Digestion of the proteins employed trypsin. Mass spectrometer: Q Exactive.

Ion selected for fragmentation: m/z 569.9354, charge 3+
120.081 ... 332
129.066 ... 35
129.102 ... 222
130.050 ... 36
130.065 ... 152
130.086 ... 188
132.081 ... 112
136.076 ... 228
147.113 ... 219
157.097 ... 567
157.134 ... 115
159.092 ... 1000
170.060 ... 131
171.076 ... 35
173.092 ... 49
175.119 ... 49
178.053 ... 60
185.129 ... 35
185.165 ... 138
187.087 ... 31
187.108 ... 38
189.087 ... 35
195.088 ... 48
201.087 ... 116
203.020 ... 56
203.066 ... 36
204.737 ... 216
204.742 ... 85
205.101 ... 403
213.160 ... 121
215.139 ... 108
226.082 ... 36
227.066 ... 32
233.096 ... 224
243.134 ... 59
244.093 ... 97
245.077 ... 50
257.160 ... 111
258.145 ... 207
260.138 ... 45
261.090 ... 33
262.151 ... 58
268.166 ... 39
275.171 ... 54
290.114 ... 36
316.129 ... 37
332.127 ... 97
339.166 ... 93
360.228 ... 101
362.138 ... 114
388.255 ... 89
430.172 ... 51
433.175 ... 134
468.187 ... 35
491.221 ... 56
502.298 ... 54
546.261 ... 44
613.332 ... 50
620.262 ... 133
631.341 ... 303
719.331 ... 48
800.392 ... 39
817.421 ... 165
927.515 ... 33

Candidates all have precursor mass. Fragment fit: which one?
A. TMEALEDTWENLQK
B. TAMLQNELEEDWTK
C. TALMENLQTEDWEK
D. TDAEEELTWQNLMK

A, which is TMEALEDTWENLQK. Matched b and y ions by option: 10 for A, 2 for B, 3 for C and 1 for D.

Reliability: secure
Fragment ions: 129.102: y1-H2O, 130.086: y1-NH3, 147.113: y1, 157.134: int. AL-CO, 159.092: immonium W, 173.092: int. EA-CO, 185.129: int. AL, 201.087: int. EA, 205.101: a2, 215.139: int. LE-CO, 226.082: int. EN-H2O, 227.066: int. ED-H2O, 233.096: b2, 243.134: int. LE, 244.093: int. EN, 245.077: int. ED, 257.160: y2-H2O, 258.145: y2-NH3, 261.090: int. ME, 275.171: y2, 316.129: int. WE, 332.127: int. MEA, 362.138: b3, 388.255: y3, 430.172: int. WEN, 433.175: b4, 502.298: y4, 546.261: b5, 613.332: y5-H2O, 631.341: y5, 800.392: y6-NH3, 817.421: y6